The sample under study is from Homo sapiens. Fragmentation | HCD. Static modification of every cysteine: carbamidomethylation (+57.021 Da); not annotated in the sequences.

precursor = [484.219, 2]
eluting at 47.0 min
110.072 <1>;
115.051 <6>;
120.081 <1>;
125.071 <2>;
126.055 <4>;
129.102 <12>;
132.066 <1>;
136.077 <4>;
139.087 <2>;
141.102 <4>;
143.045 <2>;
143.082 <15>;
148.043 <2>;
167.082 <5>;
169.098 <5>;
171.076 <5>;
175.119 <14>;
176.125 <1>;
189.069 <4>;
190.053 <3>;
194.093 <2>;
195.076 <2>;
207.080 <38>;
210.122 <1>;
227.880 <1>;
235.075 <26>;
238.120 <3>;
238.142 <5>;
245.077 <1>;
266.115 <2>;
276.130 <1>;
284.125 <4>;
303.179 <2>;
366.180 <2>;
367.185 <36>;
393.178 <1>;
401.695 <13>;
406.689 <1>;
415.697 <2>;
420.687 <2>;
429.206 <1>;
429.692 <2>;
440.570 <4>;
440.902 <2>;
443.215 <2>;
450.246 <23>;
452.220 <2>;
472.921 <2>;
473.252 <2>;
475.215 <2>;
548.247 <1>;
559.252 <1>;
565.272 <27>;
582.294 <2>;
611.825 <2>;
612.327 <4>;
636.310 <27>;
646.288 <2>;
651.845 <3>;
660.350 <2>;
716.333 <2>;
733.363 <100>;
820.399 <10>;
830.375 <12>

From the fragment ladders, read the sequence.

The precursor's neutral mass is 966.423 Da, given m/z 484.219 and charge 2+.

y ladder (C-terminus first), start = water + proton (19.018):
y1 175.119: +156.101 = R
y2 303.179: +128.060 = Q
y3 450.246: +147.067 = F
y4 565.272: +115.026 = D
y5 636.310: +71.038 = A
y6 733.363: +97.053 = P
y7 820.399: +87.036 = S
Beyond the last y ion, up to the whole peptide (MH+): 147.03 = M(+15.99)

We match the spectrum to M(ox)SPADFQR, calculated mass 966.423 Da.

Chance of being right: 0.99
Matched peaks: 733.363 = y6, 207.080 = a2, 367.185 = y6++, 636.310 = y5, 565.272 = y4, 235.075 = b2, 450.246 = y3, 175.119 = y1, 401.695 = y7-H2O++, 820.399 = y7, 171.076 = b2-CH4SO, 169.098 = PA internal, 284.125 = PAD internal, 141.102 = PA-CO internal, 716.333 = y6-NH3, 475.215 = precursor-H2O++, 303.179 = y2, 452.220 = precursor-CH4SO++, 120.081 = Imm-F, 548.247 = y4-NH3, 559.252 = PADFQ internal